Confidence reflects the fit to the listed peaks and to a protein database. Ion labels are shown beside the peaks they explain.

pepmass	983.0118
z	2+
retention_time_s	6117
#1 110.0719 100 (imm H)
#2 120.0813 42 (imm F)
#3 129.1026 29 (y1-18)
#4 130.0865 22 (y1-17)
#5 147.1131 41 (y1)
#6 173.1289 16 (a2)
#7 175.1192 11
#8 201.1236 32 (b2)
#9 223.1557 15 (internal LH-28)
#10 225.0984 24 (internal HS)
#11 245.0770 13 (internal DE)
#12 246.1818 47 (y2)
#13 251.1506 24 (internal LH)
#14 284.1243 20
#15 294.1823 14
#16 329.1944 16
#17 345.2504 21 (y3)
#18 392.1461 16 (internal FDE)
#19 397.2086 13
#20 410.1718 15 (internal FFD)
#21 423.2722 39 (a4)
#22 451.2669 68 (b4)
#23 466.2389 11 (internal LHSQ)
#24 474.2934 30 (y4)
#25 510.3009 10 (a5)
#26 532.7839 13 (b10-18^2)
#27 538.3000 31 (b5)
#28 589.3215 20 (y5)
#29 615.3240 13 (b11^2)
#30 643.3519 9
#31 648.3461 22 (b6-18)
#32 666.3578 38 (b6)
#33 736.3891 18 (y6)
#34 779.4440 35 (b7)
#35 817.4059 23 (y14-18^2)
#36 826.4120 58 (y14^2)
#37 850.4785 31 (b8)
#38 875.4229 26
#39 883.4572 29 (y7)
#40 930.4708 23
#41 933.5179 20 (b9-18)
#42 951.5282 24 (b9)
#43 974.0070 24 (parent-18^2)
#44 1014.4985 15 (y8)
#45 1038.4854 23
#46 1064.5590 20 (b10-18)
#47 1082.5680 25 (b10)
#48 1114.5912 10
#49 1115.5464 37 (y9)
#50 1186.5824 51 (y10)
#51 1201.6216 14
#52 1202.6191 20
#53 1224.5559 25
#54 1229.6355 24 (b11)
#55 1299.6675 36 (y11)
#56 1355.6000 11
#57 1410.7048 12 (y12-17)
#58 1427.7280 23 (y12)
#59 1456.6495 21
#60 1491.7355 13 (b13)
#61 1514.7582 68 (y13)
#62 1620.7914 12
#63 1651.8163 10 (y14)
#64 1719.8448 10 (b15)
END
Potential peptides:
#1 SLLHSQLATMFFDEVVK | high
Modified residues: none | Elemental formula: C90H141N21O26S | Calculated monoisotopic mass: 1964.0077 Da | Precursor mass error: +0.7 ppm | Matched intensity: 84% | Bond coverage: 15 of 16 | Observed mass: 1964.009 Da | Stretches of unproven order: S1-L2

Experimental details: The sample was taken from Homo sapiens. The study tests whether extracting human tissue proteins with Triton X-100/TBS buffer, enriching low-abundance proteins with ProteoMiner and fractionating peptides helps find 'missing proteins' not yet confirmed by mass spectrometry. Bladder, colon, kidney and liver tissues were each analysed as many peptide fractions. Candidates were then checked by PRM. Conditions of this sample: material: kidney tissue; method: LC-MS/MS, Q Exactive HF. The protein sample was treated with trypsin for digestion. Fragmentation used: HCD.